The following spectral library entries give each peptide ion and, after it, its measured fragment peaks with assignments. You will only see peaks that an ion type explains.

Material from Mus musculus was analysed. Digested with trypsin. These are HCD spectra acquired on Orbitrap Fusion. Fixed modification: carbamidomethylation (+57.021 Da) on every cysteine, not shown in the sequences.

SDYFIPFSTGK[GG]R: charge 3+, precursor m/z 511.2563
1) (662.359; 100) [y5]
2) (906.480; 93) [y7]
3) (136.076; 66) [imm. Y]
4) (453.743; 50) [y7^2]
5) (809.427; 48) [y6]
6) (575.326; 33) [y4]
7) (366.129; 30) [b3]
8) (120.081; 30) [imm. F]
9) (283.144; 29) [internal YF-CO]
10) (311.139; 28) [internal YF]
11) (217.133; 27) [internal PF-CO]
12) (474.279; 23) [y3]
13) (203.066; 20) [b2]
14) (513.198; 18) [b4]
15) (175.071; 17) [a2]
16) (245.128; 14) [internal PF]
17) (233.165; 13) [internal FI-CO]
18) (175.119; 12) [y1]
19) (444.738; 12) [y7-H2O^2]
20) (485.203; 8) [a4]
21) (626.285; 7) [b5]
22) (888.472; 6) [y7-H2O]
23) (889.461; 5) [y7-NH3]
24) (251.103; 5) [internal DY-CO]
25) (426.166; 5) [internal DYF]
26) (279.097; 5) [internal DY]
27) (332.160; 5) [internal PFS]
28) (1019.569; 4) [y8]
29) (791.417; 4) [y6-H2O]
30) (645.336; 4) [y5-NH3]
31) (644.347; 4) [y5-H2O]
32) (417.258; 4) [y2]
33) (598.288; 4) [a5]
34) (723.337; 4) [b6]
35) (608.271; 3) [b5-H2O]
36) (261.159; 3) [internal FI]
37) (495.186; 3) [b4-H2O]
38) (314.149; 3) [internal PFS-H2O]
39) (424.223; 2) [internal YFI]
40) (457.253; 2) [y3-NH3]
41) (288.167; 2) [y4^2]
42) (211.144; 2) [internal IP]
43) (558.305; 2) [y4-NH3]
44) (183.149; 2) [internal IP-CO]
45) (348.118; 2) [b3-H2O]
46) (158.092; 2) [y1-NH3]
47) (338.134; 2) [a3]
48) (331.684; 2) [y5^2]
49) (322.678; 1) [y5-H2O^2]
Assignment confidence: 99%

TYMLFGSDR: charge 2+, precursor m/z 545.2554
1) (825.393; 100) [y7]
2) (237.123; 95) [a2]
3) (694.352; 60) [y6]
4) (581.267; 58) [y5]
5) (265.118; 54) [b2]
6) (136.076; 31) [imm. Y]
7) (434.200; 25) [y4]
8) (175.119; 19) [y1]
9) (120.080; 12) [imm. F]
10) (217.137; 10) [internal ML-CO]
11) (396.159; 8) [b3]
12) (245.131; 7) [internal ML]
13) (104.052; 6) [imm. M]
14) (564.245; 5) [y5-NH3]
15) (988.458; 5) [y8]
16) (417.171; 4) [y4-NH3]
17) (290.147; 3) [y2]
18) (158.093; 3) [y1-NH3]
19) (112.086; 1) [imm. R-NH3]
Assignment confidence: 99%

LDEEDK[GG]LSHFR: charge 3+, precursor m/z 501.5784
1) (546.279; 100) [y4]
2) (120.081; 83) [imm. F]
3) (659.364; 65) [y5]
4) (695.325; 46) [y10^2]
5) (459.246; 34) [y3]
6) (322.187; 33) [y2]
7) (201.123; 31) [a2]
8) (175.119; 30) [y1]
9) (229.118; 29) [b2]
10) (628.804; 26) [y9-H2O^2]
11) (637.812; 24) [y9^2]
12) (901.503; 20) [y6]
13) (1016.527; 20) [y7]
14) (573.292; 20) [y8^2]
15) (508.766; 17) [y7^2]
16) (451.250; 16) [y6^2]
17) (340.149; 16) [b3-H2O]
18) (686.817; 11) [y10-NH3^2]
19) (358.164; 11) [b3]
20) (564.782; 11) [y8-NH3^2]
21) (1145.563; 10) [y8]
22) (600.299; 9) [internal EDK[GG]L]
23) (564.289; 9) [y8-H2O^2]
24) (686.322; 9) [y10-H2O^2]
25) (110.071; 9) [imm. H]
26) (102.055; 9) [imm. E]
27) (471.253; 8) [internal DK[GG]L]
Assignment confidence: 99%

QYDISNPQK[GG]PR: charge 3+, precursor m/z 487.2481
1) (739.421; 100) [y5]
2) (370.213; 82) [y5^2]
3) (272.171; 71) [y2]
4) (514.311; 57) [y3]
5) (642.371; 53) [y4]
6) (201.123; 39) [internal IS]
7) (136.075; 27) [imm. Y]
8) (389.146; 23) [b3-H2O]
9) (226.118; 22) [internal PQ]
10) (175.119; 20) [y1]
11) (390.132; 16) [b3-NH3]
12) (275.103; 15) [b2-NH3]
13) (502.230; 15) [b4-H2O]
14) (703.309; 15) [b6-H2O]
15) (264.134; 14) [a2]
16) (407.156; 14) [b3]
17) (940.491; 11) [y7]
18) (274.117; 11) [b2-H2O]
19) (625.343; 11) [y4-NH3]
20) (589.264; 10) [b5-H2O]
21) (101.070; 8) [a1]
22) (202.084; 8) [internal SN]
23) (229.119; 8) [internal DI]
24) (198.124; 7) [internal PQ-CO]
25) (722.398; 6) [y5-NH3]
26) (590.251; 6) [b5-NH3]
27) (923.467; 6) [y7-NH3]
28) (1168.610; 5) [y9]
29) (315.167; 5) [internal ISN]
30) (462.240; 5) [y7-NH3^2]
31) (184.070; 5) [internal SN-H2O]
32) (129.112; 3) [imm. R]
Assignment confidence: 99%